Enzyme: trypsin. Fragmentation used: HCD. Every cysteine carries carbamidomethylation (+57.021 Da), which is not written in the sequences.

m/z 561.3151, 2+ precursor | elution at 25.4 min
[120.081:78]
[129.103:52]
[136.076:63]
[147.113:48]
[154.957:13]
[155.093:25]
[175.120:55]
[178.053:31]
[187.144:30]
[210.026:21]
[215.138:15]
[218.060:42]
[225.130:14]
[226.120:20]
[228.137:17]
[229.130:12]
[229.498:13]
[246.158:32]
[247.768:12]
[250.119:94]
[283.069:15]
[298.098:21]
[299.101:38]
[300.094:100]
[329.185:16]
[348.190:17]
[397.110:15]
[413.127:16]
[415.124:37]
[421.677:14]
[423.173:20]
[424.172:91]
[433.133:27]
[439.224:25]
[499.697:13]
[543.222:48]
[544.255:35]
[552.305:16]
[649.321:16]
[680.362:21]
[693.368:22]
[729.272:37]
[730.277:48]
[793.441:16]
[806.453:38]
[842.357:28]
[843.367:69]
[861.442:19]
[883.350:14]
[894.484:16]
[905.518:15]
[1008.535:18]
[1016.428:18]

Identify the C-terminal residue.
Lysine (K).

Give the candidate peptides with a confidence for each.
* INTLQIYEK [99%]

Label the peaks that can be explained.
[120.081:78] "?"
[129.103:52] "y1-H2O"
[136.076:63] "imm. Y"
[147.113:48] "y1"
[154.957:13] "?"
[155.093:25] "?"
[175.120:55] "?"
[178.053:31] "?"
[187.144:30] "?"
[210.026:21] "?"
[215.138:15] "?"
[218.060:42] "?"
[225.130:14] "?"
[226.120:20] "?"
[228.137:17] "b2"
[229.130:12] "?"
[229.498:13] "?"
[246.158:32] "?"
[247.768:12] "?"
[250.119:94] "?"
[283.069:15] "?"
[298.098:21] "?"
[299.101:38] "?"
[300.094:100] "?"
[329.185:16] "b3"
[348.190:17] "?"
[397.110:15] "?"
[413.127:16] "?"
[415.124:37] "?"
[421.677:14] "?"
[423.173:20] "?"
[424.172:91] "?"
[433.133:27] "?"
[439.224:25] "y3"
[499.697:13] "?"
[543.222:48] "?"
[544.255:35] "?"
[552.305:16] "y4"
[649.321:16] "?"
[680.362:21] "y5"
[693.368:22] "?"
[729.272:37] "?"
[730.277:48] "?"
[793.441:16] "y6"
[806.453:38] "?"
[842.357:28] "?"
[843.367:69] "?"
[861.442:19] "?"
[883.350:14] "?"
[894.484:16] "y7"
[905.518:15] "?"
[1008.535:18] "y8"
[1016.428:18] "?"

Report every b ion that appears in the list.
b2 and b3.

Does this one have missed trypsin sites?
Missed cleavages: none.